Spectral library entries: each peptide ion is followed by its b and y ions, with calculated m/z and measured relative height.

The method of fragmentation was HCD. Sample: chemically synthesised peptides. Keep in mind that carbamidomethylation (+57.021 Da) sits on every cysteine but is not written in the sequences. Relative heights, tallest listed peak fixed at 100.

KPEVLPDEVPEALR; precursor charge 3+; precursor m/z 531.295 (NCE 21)
1007.5408|29(b9) 928.4734|1(y8) 908.4724|52(b8) 813.4465|1(y7) 779.4298|4(b7)
684.4039|2(y6) 664.4028|1(b6) 585.3355|100(y5) 569.8088|1(y10 2+) 567.3501|9(b5)
513.2667|2(y9 2+) 504.2740|14(b9 2+) 488.2827|3(y4) 454.7398|16(b8 2+) 454.2660|2(b4)
390.2185|1(b7 2+) 359.2401|2(y3) 342.7056|4(y6 2+) 293.1714|73(y5 2+) 288.2030|1(y2)
226.1550|1(b2) 175.1190|1(y1)

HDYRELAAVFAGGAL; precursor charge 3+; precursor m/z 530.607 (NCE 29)
1387.6753|1(b13) 1273.6324|1(b11) 1202.5953|3(b10) 1055.5269|22(b9) 956.4584|11(b8)
889.5142|1(y10) 885.4213|3(b7) 814.3842|2(b6) 729.8599|13(b14 2+) 694.3413|79(b13 2+)
665.8306|42(b12 2+) 637.3198|44(b11 2+) 601.8013|90(b10 2+) 528.2671|100(b9 2+) 478.7329|45(b8 2+)
443.2143|6(b7 2+) 416.1565|1(b3) 407.6957|1(b6 2+) 388.2191|1(y5) 317.1819|2(y4)
260.1605|2(y3) 253.0931|4(b2) 203.1390|16(y2) 132.1019|59(y1)

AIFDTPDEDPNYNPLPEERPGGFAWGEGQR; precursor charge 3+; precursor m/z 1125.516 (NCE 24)
1702.7595|2(b15) 1595.7104|9(y28 2+) 1522.1763|12(y27 2+) 1492.6227|4(b13) 1464.6628|12(y26 2+)
1446.6873|1(y13) 1415.1432|86(b25 2+) 1414.1389|100(y25 2+) 1378.5797|3(b12) 1365.6125|5(y24 2+)
1317.6447|1(y12) 1308.0991|8(y23 2+) 1243.5778|15(y22 2+) 1215.5165|1(b11) 1186.0643|79(y21 2+)
1161.5436|2(y11) 1156.0293|1(b20 2+) 1137.5380|2(y20 2+) 1107.5029|1(b19 2+) 1080.5165|5(y19 2+)
1064.4908|25(y10) 1007.4694|1(y9) 1004.4207|9(b9) 998.9849|29(y18 2+) 950.4479|1(y8)
941.9634|47(y17 2+) 893.4370|2(y16 2+) 889.3938|4(b8) 836.8950|63(y15 2+) 803.3795|1(y7)
788.3686|2(y14 2+) 760.3512|1(b7) 732.3423|1(y6) 723.8473|5(y13 2+) 659.3260|4(y12 2+)
645.3243|1(b6) 581.2755|1(y11 2+) 548.2715|41(b5) 546.2631|2(y5) 447.2238|11(b4)
360.1990|3(y3) 332.1969|7(b3) 185.1284|22(b2) 175.1190|1(y1)

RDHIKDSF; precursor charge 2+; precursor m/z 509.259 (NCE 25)
765.4002|30(b6) 746.3832|29(y6) 650.3733|53(b5) 522.2783|45(b4) 496.2402|35(y4)
426.7198|100(b7 2+) 383.2037|62(b6 2+) 325.6903|34(b5 2+) 272.1353|32(b2) 253.1183|20(y2)
166.0863|19(y1)

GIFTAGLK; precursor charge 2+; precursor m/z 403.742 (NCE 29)
636.3715|100(y6) 489.3031|33(y5) 419.2289|1(b4) 388.2554|26(y4) 318.6894|4(y6 2+)
318.1812|1(b3) 317.2183|15(y3) 260.1969|6(y2) 171.1128|18(b2) 147.1128|9(y1)

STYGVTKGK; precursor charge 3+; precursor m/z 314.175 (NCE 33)
752.4301|3(y7) 589.3668|100(y6) 532.3453|19(y5) 433.2769|96(y4) 376.7187|4(y7 2+)
332.2292|59(y3) 295.1870|5(y6 2+) 266.6763|4(y5 2+) 217.1421|3(y4 2+) 204.1343|81(y2)
189.0870|16(b2) 147.1128|21(y1)